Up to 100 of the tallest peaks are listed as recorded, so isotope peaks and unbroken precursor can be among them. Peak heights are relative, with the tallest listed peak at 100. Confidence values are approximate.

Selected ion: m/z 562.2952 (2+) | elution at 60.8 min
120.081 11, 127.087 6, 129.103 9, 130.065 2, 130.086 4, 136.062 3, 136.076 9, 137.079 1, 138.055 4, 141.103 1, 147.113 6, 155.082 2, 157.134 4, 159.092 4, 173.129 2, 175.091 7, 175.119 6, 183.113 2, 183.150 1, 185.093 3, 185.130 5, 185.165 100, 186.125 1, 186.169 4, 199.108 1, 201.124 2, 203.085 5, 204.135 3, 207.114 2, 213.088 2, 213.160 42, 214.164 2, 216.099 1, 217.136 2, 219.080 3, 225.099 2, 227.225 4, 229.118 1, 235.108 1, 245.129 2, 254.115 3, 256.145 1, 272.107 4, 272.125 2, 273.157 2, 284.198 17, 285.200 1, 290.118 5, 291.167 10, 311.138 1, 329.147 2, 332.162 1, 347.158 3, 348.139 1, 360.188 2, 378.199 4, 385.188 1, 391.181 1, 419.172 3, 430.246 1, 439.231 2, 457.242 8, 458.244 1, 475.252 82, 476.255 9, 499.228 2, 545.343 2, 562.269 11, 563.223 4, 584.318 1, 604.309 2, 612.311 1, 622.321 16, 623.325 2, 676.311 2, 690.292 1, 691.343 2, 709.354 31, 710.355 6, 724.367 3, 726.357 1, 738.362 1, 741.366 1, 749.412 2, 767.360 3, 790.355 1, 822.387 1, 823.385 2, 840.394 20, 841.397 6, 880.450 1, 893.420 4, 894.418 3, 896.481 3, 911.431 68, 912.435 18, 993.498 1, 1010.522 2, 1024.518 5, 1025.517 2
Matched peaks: 147.113: y1 +K; 204.135: y2 +G; 291.167: y3 +S; 378.199: y4 +S; 475.252: y5 +P; 622.321: y6 +F; 709.354: y7 +S; 840.394: y8 +M; 911.431: y9 +A; 1024.518: y10 +I; 213.160: b2 +VI; 284.198: b3 +A; 129.103: y1-H2O; 130.086: y1-NH3; 186.125: y2-H2O; 273.157: y3-H2O; 360.188: y4-H2O; 457.242: y5-H2O; 604.309: y6-H2O; 691.343: y7-H2O; 822.387: y8-H2O; 893.420: y9-H2O; 185.165: a2; 157.134: int IA-CO; 175.091: int AM-CO; 185.093: int PS; 185.130: int IA; 203.085: int AM; 207.114: int SF-CO; 217.136: int FP-CO; 219.080: int MS; 235.108: int SF; 245.129: int FP; 254.115: int PSS-H2O; 272.107: int AMS-H2O; 272.125: int PSS; 290.118: int AMS; 329.147: int PSSG; 332.162: int SFP; 120.081: imm F; 186.169: a2 isotope; 214.164: b2 isotope; 285.200: b3 isotope; 458.244: y5-H2O isotope; 476.255: y5 isotope; 623.325: y6 isotope; 710.355: y7 isotope; 841.397: y8 isotope; 894.418: y9-H2O isotope; 912.435: y9 isotope; 1025.517: y10 isotope
Peptide matches:
  VIAMSFPSSGK (confidence 0.99)
PTMs: none; Chemical formula: C50H82N12O15S; Explained intensity: 82%; Bonds covered: 10 of 10; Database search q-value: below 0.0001; Protein match: Transmembrane phosphatase with tensin homology (tpte, F1QG29); Organism: Danio rerio; Residues whose order the peaks leave open: none
Probable second peptide in the scan: RM[Oxidation]DGSLNFYRPWK (3+, m/z 562.61): 419.172: b3; 430.246: y3; 563.223: b5; 676.311: b6; 749.412: y5; 790.355: b7; 896.481: y6; 1010.522: y7

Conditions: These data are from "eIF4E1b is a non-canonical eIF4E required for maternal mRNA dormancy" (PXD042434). The sample analysed here came from Danio rerio. enzyme=trypsin. For these spectra the fragmentation method was HCD.